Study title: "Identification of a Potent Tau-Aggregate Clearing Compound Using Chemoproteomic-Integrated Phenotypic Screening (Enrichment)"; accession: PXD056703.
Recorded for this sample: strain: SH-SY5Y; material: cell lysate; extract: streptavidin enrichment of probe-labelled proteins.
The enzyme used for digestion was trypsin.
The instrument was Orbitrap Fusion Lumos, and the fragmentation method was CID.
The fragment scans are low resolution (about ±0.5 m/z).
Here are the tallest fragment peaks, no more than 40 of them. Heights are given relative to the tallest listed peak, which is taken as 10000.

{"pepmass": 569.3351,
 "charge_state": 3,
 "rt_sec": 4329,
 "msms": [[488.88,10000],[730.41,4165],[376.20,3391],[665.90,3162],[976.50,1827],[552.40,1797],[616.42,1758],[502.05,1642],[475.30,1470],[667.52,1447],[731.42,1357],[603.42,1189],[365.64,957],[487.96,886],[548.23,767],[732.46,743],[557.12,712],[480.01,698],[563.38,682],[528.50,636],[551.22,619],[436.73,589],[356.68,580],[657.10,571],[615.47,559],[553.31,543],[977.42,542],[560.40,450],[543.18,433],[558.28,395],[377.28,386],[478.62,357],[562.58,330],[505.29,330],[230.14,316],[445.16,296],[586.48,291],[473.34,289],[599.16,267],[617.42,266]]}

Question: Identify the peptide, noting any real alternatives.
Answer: {"DSGLK[+229.1629]PFEQVK[+229.1629]": "confident"}

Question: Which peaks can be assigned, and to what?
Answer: 356.68 (b5-H2O^2); 365.64 (b5^2); 376.20 (y1); 377.28 (y1 iso1); 475.30 (y2); 487.96 (b7^2); 488.88 (y6^2); 502.05 (y9^3); 552.40 (b8^2); 603.42 (y3); 616.42 (b9^2); 665.90 (b10^2); 667.52 (y7^2); 730.41 (b5); 731.42 (b5 iso1); 976.50 (y6); 977.42 (y6 iso1)

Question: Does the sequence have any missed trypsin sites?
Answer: None.

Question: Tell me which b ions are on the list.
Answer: b5, b7, b8, b9 and b10.